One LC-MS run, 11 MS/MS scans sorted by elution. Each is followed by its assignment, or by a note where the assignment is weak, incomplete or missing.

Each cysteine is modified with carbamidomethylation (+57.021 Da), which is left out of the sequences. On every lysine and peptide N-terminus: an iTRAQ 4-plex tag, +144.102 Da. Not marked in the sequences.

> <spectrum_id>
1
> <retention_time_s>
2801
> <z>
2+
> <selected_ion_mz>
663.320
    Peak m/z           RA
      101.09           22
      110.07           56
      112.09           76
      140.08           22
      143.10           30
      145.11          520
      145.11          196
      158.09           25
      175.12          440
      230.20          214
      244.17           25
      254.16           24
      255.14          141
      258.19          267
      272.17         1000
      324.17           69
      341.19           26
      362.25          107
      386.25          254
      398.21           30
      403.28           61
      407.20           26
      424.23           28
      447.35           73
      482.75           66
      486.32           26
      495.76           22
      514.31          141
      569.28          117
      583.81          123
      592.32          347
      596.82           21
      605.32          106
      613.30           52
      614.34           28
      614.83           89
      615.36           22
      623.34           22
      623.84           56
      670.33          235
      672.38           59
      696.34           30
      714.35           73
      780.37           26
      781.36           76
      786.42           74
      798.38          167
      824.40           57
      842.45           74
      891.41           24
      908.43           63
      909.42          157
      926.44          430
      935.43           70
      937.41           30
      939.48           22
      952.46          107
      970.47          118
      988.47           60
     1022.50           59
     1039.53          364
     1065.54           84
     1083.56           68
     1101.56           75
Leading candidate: IQQTGNTS(ph)PR
Conf.: secure, 98%
Explained intensity: 47%
Identified fragments:
| m/z | ion |
|---|---|
| 112.09 | immonium R-NH3 |
| 145.11 | cleaved tag |
| 158.09 | y1-NH3 |
| 175.12 | y1 |
| 230.20 | a1 |
| 254.16 | y2-H2O |
| 255.14 | y2-NH3 |
| 258.19 | b1 |
| 272.17 | y2 |
| 341.19 | y3-H3PO4 |
| 386.25 | b2 |
| 486.32 | a3 |
| 514.31 | b3 |
| 613.30 | y6-H3PO4 |
| 615.36 | b4 |
| 672.38 | b5 |
| 714.35 | y7-H3PO4 |
| 786.42 | b6 |
| 970.47 | y9-H3PO4 |

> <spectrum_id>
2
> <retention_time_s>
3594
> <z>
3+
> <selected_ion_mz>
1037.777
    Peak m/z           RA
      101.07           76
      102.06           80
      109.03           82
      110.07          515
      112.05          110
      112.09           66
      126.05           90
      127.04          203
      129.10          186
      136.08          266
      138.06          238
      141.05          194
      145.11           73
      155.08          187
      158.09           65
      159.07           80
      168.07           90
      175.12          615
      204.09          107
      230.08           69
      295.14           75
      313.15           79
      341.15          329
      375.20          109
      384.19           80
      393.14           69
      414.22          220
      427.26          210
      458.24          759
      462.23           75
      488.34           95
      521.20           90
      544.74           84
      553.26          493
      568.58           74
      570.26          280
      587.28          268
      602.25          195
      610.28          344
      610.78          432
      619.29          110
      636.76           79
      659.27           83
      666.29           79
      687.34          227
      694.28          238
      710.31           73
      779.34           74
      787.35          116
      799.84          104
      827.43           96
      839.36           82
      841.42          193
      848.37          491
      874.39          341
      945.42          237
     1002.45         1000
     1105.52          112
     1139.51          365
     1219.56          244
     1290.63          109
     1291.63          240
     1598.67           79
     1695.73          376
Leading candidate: RGS(ph)NASQYDNVPGGESEHGASAEEGPER
Conf.: secure, 98%
Explained intensity: 76%
Identified fragments:
| m/z | ion |
|---|---|
| 101.07 | immonium Q |
| 102.06 | immonium E |
| 110.07 | immonium H |
| 112.09 | immonium R-NH3 |
| 136.08 | immonium Y |
| 145.11 | cleaved tag |
| 155.08 | int. PG |
| 158.09 | y1-NH3 |
| 175.12 | y1 |
| 230.08 | int. DN |
| 341.15 | int. PGGE |
| 384.19 | y3-NH3 |
| 393.14 | int. YDN |
| 414.22 | b7-H3PO4++ |
| 427.26 | b3-H3PO4 |
| 458.24 | y4 |
| 521.20 | int. QYDN |
| 544.74 | b8++ |
| 553.26 | b9-H3PO4++ |
| 570.26 | y11++ |
| 587.28 | y5 |
| 602.25 | b9++ |
| 610.28 | b10-H3PO4++ |
| 610.78 | b10-H3PO4++ isotope |
| 659.27 | b10++ |
| 710.31 | b5 |
| 779.34 | b6-H2O |
| 787.35 | y7 |
| 799.84 | y16++ |
| 827.43 | b7-H3PO4 |
| 839.36 | y17-H2O++ |
| 848.37 | y17++ |
| 874.39 | y8 |
| 945.42 | y9 |
| 1002.45 | y10 |
| 1105.52 | b9-H3PO4 |
| 1139.51 | y11 |
| 1219.56 | b10-H3PO4 |
| 1598.67 | y16 |
| 1695.73 | y17 |

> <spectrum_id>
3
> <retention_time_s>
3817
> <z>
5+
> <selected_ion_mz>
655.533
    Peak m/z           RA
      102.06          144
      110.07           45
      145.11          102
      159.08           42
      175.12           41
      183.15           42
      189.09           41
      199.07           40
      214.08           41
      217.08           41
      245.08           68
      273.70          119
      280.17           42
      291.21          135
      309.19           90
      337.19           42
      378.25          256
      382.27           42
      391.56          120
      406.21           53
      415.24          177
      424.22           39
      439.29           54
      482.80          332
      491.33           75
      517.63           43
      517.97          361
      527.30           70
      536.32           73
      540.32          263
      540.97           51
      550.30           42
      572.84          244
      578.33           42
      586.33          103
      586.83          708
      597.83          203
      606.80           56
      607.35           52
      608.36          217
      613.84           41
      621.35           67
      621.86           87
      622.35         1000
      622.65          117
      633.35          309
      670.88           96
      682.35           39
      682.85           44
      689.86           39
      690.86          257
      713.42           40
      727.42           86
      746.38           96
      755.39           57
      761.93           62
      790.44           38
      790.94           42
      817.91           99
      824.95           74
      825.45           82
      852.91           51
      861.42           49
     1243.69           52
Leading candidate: KTARPNSEAPLS(ph)GSEDADDSNKLSK
Conf.: probable, 95%
Explained intensity: 66%
Identified fragments:
| m/z | ion |
|---|---|
| 102.06 | immonium E |
| 145.11 | cleaved tag |
| 189.09 | int. SE-CO |
| 199.07 | int. SE-H2O |
| 217.08 | int. SE |
| 245.08 | int. ED |
| 291.21 | y1 |
| 378.25 | y2 |
| 382.27 | y4++ |
| 391.56 | b8+++ |
| 415.24 | b9+++ |
| 439.29 | y5++ |
| 482.80 | y6++ |
| 491.33 | y3 |
| 540.32 | y7++ |
| 578.33 | b8-NH3++ |
| 586.83 | b8++ |
| 597.83 | y8++ |
| 613.84 | b9-NH3++ |
| 622.35 | b9++ |
| 633.35 | y9++ |
| 670.88 | b10++ |
| 682.35 | y10-NH3++ |
| 682.85 | y10-NH3++ isotope |
| 690.86 | y10++ |
| 727.42 | b11++ |
| 746.38 | y11-H2O++ |
| 755.39 | y11++ |
| 761.93 | b12-H3PO4++ |
| 790.44 | b13-H3PO4++ |
| 790.94 | b13-H3PO4++ isotope |
| 1243.69 | b9 |

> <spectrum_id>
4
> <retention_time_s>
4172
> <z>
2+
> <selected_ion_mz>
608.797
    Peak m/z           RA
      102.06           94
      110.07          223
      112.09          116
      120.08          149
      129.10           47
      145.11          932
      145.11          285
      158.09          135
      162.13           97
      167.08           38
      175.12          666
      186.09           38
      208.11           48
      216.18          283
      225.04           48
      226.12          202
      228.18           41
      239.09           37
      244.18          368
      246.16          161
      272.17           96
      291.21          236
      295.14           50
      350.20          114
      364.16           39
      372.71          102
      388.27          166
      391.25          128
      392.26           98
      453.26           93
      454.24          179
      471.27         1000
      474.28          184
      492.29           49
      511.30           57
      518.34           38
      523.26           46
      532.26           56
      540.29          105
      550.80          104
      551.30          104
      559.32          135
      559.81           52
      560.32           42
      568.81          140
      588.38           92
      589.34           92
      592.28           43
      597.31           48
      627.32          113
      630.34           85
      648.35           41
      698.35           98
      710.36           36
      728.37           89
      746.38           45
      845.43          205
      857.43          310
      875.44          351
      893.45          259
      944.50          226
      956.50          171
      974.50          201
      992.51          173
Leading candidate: VFTSS(ph)PQAR
Conf.: secure, 98%
Explained intensity: 56%
Identified fragments:
| m/z | ion |
|---|---|
| 112.09 | immonium R-NH3 |
| 120.08 | immonium F |
| 145.11 | cleaved tag |
| 158.09 | y1-NH3 |
| 175.12 | y1 |
| 216.18 | a1 |
| 226.12 | int. PQ |
| 244.18 | b1 |
| 246.16 | y2 |
| 391.25 | b2 |
| 453.26 | y4-H2O |
| 454.24 | y4-NH3 |
| 471.27 | y4 |
| 474.28 | b3-H2O |
| 492.29 | b3 |
| 540.29 | y5-H3PO4 |
| 559.81 | precursor-H3PO4++ |
| 627.32 | y6-H3PO4 |
| 648.35 | b5-H3PO4 |
| 728.37 | y7-H3PO4 |
| 875.44 | y8-H3PO4 |
| 944.50 | b8-H3PO4 |

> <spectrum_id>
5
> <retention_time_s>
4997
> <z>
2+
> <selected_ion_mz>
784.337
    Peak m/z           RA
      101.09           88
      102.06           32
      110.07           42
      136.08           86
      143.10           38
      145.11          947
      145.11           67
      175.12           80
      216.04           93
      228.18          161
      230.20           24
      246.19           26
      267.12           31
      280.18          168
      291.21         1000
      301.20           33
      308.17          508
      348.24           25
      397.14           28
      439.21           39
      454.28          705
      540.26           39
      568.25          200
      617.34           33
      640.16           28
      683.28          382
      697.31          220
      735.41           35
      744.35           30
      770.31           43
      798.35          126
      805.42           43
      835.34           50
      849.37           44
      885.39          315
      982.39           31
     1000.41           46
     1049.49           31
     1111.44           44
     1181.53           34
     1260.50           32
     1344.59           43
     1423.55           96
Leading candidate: YMEDSTY(ph)YK
Conf.: secure, 99%
Explained intensity: 82%
Identified fragments:
| m/z | ion |
|---|---|
| 102.06 | immonium E |
| 136.08 | immonium Y |
| 145.11 | cleaved tag |
| 216.04 | immonium Y(ph) |
| 280.18 | a1 |
| 291.21 | y1 |
| 308.17 | b1 |
| 439.21 | b2 |
| 454.28 | y2 |
| 540.26 | a3 |
| 568.25 | b3 |
| 683.28 | b4 |
| 697.31 | y3 |
| 770.31 | b5 |
| 798.35 | y4 |
| 885.39 | y5 |
| 982.39 | y6-H2O |
| 1000.41 | y6 |
| 1111.44 | y7-H2O |
| 1260.50 | y8 |

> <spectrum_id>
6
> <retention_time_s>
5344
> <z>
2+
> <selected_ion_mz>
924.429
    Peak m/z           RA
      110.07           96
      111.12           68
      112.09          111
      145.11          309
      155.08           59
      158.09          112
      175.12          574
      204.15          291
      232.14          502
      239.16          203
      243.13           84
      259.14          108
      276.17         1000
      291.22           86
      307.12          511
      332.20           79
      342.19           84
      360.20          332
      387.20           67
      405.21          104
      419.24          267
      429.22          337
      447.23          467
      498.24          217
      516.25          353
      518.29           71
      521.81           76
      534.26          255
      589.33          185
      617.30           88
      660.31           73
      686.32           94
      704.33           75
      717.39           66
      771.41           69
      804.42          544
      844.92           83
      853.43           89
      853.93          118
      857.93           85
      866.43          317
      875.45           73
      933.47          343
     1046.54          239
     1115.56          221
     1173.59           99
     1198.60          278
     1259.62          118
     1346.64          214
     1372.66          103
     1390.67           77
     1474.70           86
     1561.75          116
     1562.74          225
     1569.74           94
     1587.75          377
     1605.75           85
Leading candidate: SQSSTS(ph)LESQALETR
Conf.: probable, 90%
Lower-ranked matches: SQSST(ph)SLESQALETR - outside chance, 5%
Explained intensity: 65%
Identified fragments for the leading candidate:
| m/z | ion |
|---|---|
| 112.09 | immonium R-NH3 |
| 145.11 | cleaved tag |
| 158.09 | y1-NH3 |
| 175.12 | y1 |
| 204.15 | a1 |
| 232.14 | b1 |
| 243.13 | int. LE |
| 259.14 | y2-NH3 |
| 276.17 | y2 |
| 332.20 | a2 |
| 342.19 | b2-H2O |
| 360.20 | b2 |
| 387.20 | y3-H2O |
| 405.21 | y3 |
| 419.24 | a3 |
| 429.22 | b3-H2O |
| 447.23 | b3 |
| 516.25 | b4-H2O |
| 518.29 | y4 |
| 534.26 | b4 |
| 589.33 | y5 |
| 617.30 | b5-H2O |
| 704.33 | b6-H3PO4 |
| 717.39 | y6 |
| 804.42 | y7 |
| 875.45 | precursor-H3PO4++ |
| 933.47 | y8 |
| 1046.54 | y9 |
| 1115.56 | y10-H3PO4 |
| 1390.67 | y13-H3PO4 |

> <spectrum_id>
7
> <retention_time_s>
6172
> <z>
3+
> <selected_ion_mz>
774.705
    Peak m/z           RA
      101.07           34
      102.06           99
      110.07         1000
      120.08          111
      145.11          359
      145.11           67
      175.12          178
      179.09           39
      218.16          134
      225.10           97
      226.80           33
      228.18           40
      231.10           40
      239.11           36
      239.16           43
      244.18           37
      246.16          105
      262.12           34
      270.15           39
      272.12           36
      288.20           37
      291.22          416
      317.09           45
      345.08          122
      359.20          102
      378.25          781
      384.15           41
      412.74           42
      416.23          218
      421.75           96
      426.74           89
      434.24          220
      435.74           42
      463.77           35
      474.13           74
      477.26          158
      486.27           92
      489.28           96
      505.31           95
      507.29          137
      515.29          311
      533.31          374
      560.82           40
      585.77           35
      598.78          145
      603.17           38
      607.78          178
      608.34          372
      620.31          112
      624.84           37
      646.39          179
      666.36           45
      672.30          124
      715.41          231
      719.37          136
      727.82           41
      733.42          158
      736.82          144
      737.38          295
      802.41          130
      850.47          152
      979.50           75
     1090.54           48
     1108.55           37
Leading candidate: TTSVISHTY(ph)EEIETESK
Conf.: favoured, 70%
Lower-ranked matches: TTSVISHT(ph)YEEIETESK - outside chance, 25%
Identified fragments for the leading candidate:
| m/z | ion |
|---|---|
| 102.06 | immonium E |
| 110.07 | immonium H |
| 145.11 | cleaved tag |
| 218.16 | a1 |
| 225.10 | int. SH |
| 231.10 | int. ET |
| 239.11 | int. HT |
| 246.16 | b1 |
| 291.22 | y1 |
| 317.09 | int. TY(ph)-CO |
| 345.08 | int. TY(ph) |
| 378.25 | y2 |
| 416.23 | b3-H2O |
| 426.74 | b7-H2O++ |
| 434.24 | b3 |
| 435.74 | b7++ |
| 474.13 | int. TY(ph)E |
| 477.26 | b8-H2O++ |
| 486.27 | b8++ |
| 489.28 | y3-H2O |
| 505.31 | a4 |
| 507.29 | y3 |
| 515.29 | b4-H2O |
| 533.31 | b4 |
| 598.78 | b9-H2O++ |
| 603.17 | int. TY(ph)EE |
| 607.78 | b9++ |
| 608.34 | y4 |
| 646.39 | b5 |
| 672.30 | b10++ |
| 715.41 | b6-H2O |
| 719.37 | y5-H2O |
| 727.82 | b11-H2O++ |
| 733.42 | b6 |
| 736.82 | b11++ |
| 737.38 | y5 |
| 850.47 | y6 |
| 979.50 | y7 |
| 1090.54 | y8-H2O |
| 1108.55 | y8 |

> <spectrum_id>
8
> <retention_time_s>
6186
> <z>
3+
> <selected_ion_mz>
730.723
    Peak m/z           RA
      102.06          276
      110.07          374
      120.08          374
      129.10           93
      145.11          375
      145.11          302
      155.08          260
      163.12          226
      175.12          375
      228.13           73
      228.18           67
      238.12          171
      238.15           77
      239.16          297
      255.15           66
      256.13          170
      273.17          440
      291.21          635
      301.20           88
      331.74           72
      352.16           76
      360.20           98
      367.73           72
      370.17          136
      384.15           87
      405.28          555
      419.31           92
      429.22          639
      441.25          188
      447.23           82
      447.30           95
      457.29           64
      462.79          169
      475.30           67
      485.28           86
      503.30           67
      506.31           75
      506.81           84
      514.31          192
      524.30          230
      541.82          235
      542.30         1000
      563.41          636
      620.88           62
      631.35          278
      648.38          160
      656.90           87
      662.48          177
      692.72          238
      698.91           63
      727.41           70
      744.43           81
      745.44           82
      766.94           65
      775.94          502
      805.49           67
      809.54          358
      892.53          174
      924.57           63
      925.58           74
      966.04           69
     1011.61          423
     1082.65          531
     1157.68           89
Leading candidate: QSS(ph)LPGTGGVASDFVKK
Conf.: probable, 95%
Explained intensity: 64%
Identified fragments:
| m/z | ion |
|---|---|
| 120.08 | immonium F |
| 145.11 | cleaved tag |
| 155.08 | int. PG |
| 228.13 | int. GVA |
| 238.12 | int. PGT-H2O |
| 256.13 | int. PGT |
| 273.17 | b1 |
| 291.21 | y1 |
| 331.74 | y3++ |
| 360.20 | b2 |
| 370.17 | int. PGTGG |
| 405.28 | y4++ |
| 429.22 | b3-H3PO4 |
| 462.79 | y5++ |
| 506.31 | y6++ |
| 506.81 | y6++ isotope |
| 541.82 | y7++ |
| 542.30 | b4-H3PO4 |
| 563.41 | y2 |
| 648.38 | y10++ |
| 662.48 | y3 |
| 698.91 | y11++ |
| 727.41 | y12++ |
| 766.94 | y13-H2O++ |
| 775.94 | y13++ |
| 809.54 | y4 |
| 924.57 | y5 |
| 925.58 | y5 isotope |
| 1011.61 | y6 |
| 1082.65 | y7 |

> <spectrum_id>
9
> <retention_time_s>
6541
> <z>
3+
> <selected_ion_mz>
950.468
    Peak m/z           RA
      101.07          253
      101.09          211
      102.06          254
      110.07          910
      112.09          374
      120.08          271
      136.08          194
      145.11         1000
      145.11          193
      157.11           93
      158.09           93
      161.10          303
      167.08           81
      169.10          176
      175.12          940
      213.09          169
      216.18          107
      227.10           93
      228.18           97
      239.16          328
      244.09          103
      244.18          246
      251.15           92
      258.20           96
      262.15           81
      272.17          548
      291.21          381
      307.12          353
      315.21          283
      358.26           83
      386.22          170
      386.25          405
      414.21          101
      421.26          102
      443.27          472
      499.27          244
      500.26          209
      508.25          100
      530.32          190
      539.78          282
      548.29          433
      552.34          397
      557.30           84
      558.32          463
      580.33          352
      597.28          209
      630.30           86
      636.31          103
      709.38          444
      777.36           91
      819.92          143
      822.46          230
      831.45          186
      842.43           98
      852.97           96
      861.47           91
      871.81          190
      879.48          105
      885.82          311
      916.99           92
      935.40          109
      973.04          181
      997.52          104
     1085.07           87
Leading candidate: VAAGHELQPLAIVDQRPS(ph)S(ph)RASSR
Conf.: outside chance, 20%
Lower-ranked matches: VAAGHELQPLAIVDQRPSS(ph)RAS(ph)SR - outside chance, 20%; VAAGHELQPLAIVDQRPS(ph)SRAS(ph)SR - outside chance, 15%; VAAGHELQPLAIVDQRPSS(ph)RASS(ph)R - outside chance, 10%
Identified fragments for the leading candidate:
| m/z | ion |
|---|---|
| 101.07 | immonium Q |
| 102.06 | immonium E |
| 110.07 | immonium H |
| 112.09 | immonium R-NH3 |
| 145.11 | cleaved tag |
| 157.11 | y1-H2O |
| 158.09 | y1-NH3 |
| 175.12 | y1 |
| 216.18 | a1 |
| 244.18 | b1 |
| 262.15 | y2 |
| 315.21 | b2 |
| 358.26 | a3 |
| 386.25 | b3 |
| 443.27 | b4 |
| 499.27 | int. VDQR |
| 508.25 | int. HELQ |
| 552.34 | a5 |
| 558.32 | y5-H2O |
| 580.33 | b5 |
| 597.28 | y10-H3PO4++ |
| 709.38 | b6 |
| 822.46 | b7 |

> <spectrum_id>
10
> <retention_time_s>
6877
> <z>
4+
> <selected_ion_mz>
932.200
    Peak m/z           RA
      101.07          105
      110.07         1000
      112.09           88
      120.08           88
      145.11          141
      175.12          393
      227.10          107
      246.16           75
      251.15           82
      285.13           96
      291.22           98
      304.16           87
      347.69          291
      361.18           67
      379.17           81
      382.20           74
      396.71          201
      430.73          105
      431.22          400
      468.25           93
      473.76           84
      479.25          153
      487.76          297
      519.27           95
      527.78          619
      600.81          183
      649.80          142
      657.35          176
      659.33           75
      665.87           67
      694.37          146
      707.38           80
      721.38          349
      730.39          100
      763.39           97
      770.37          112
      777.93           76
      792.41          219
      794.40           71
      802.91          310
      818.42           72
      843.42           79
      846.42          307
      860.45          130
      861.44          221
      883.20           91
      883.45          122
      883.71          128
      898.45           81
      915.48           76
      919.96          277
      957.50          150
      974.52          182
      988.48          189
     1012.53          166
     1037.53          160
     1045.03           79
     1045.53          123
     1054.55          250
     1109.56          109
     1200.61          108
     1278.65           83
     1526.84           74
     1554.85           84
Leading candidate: TAFGRDS(ph)LPELQLHFSPGHSTAPPPS(ph)PHRER
Conf.: probable, 90%
Explained intensity: 81%
Identified fragments:
| m/z | ion |
|---|---|
| 101.07 | immonium Q |
| 110.07 | immonium H |
| 112.09 | immonium R-NH3 |
| 120.08 | immonium F |
| 145.11 | cleaved tag |
| 175.12 | y1 |
| 227.10 | int. PE |
| 246.16 | b1 |
| 251.15 | int. LH |
| 285.13 | int. HF |
| 304.16 | y2 |
| 347.69 | y5++ |
| 379.17 | int. SPGH |
| 382.20 | y6-H3PO4++ |
| 396.71 | b6++ |
| 430.73 | y7-H3PO4++ |
| 431.22 | b7-H3PO4++ |
| 468.25 | int. PELQ |
| 479.25 | y8-H3PO4++ |
| 487.76 | b8-H3PO4++ |
| 527.78 | y9-H3PO4++ |
| 600.81 | b10-H3PO4++ |
| 649.80 | b10++ |
| 657.35 | b11-H3PO4++ |
| 694.37 | y5 |
| 721.38 | b12-H3PO4++ |
| 770.37 | b12++ |
| 777.93 | b13-H3PO4++ |
| 792.41 | b6 |
| 802.91 | y15-H3PO4++ |
| 846.42 | y16-H3PO4++ |
| 860.45 | y7-H3PO4 |
| 861.44 | b7-H3PO4 |
| 919.96 | y17-H3PO4++ |
| 957.50 | y8-H3PO4 |
| 974.52 | b8-H3PO4 |
| 988.48 | y18-H3PO4++ |
| 1045.03 | y19-H3PO4++ |
| 1045.53 | y19-H3PO4++ isotope |
| 1054.55 | y9-H3PO4 |
| 1200.61 | b10-H3PO4 |
| 1278.65 | y23-H3PO4++ |
| 1554.85 | b13-H3PO4 |

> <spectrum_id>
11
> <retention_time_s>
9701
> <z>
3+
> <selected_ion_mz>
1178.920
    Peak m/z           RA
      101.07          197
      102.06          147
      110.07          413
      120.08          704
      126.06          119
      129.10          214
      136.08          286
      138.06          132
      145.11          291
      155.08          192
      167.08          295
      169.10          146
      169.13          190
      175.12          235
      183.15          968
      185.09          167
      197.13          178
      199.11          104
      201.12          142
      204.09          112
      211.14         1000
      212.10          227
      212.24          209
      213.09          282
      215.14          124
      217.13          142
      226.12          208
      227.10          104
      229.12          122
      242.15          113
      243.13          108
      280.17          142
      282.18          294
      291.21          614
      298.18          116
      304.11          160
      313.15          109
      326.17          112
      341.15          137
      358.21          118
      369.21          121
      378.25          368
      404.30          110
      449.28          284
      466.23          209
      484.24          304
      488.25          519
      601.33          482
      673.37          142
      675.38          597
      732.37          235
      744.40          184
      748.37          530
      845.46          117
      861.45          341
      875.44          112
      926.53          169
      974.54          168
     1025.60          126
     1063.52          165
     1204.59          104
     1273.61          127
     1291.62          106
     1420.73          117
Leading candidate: DLDLM(ox)LLDDSLLPLASDPLFSTM(ox)S(ph)PEASK
Conf.: probable, 85%
Explained intensity: 42%
Identified fragments:
| m/z | ion |
|---|---|
| 102.06 | immonium E |
| 120.08 | immonium F |
| 145.11 | cleaved tag |
| 282.18 | int. PLA |
| 291.21 | y1 |
| 326.17 | int. DPL |
| 358.21 | int. PLF |
| 369.21 | int. PLAS |
| 378.25 | y2 |
| 449.28 | y3 |
| 484.24 | int. PLASD |
| 488.25 | b3 |
| 601.33 | b4 |
| 675.38 | y5 |
| 744.40 | y6-H3PO4 |
| 748.37 | b5 |
| 861.45 | b6 |
| 974.54 | b7 |
| 1204.59 | b9 |
| 1273.61 | b10-H2O |
| 1291.62 | b10 |

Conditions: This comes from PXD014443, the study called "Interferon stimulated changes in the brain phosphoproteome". Sample species: Mus musculus. The sample: material: primary astrocytes; extract: singly phosphorylated peptides; fraction: 2. The enzyme used for digestion was trypsin. The experiment used Q Exactive as its mass spectrometer.